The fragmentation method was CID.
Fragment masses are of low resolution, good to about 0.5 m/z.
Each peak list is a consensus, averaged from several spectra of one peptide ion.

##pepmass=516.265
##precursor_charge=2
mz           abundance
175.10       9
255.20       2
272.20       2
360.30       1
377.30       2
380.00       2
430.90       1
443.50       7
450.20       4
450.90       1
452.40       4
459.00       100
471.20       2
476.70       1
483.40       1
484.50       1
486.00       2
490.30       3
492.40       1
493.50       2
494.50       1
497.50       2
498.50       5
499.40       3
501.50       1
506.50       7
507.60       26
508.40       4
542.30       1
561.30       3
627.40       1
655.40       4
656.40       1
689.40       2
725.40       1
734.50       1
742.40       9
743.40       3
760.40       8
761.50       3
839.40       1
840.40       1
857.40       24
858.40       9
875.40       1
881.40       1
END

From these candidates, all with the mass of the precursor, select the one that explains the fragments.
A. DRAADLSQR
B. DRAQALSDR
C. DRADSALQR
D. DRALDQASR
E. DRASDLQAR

Candidate B. b and y ions matched in the spectrum: 6 for A, 13 for B, 6 for C, 6 for D and 6 for E.

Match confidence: 0.99
Peaks accounted for: 175.10 y1+, 490.30 y4+, 561.30 y5+, 760.40 y7+, 459.00 y8++, 471.20 b4+, 542.30 b5+, 655.40 b6+, 742.40 b7+, 857.40 b8+, 255.20 b2-NH3+, 507.60 prec-H2O++, 656.40 b6+ isotope, 761.50 y7+ isotope, 858.40 b8+ isotope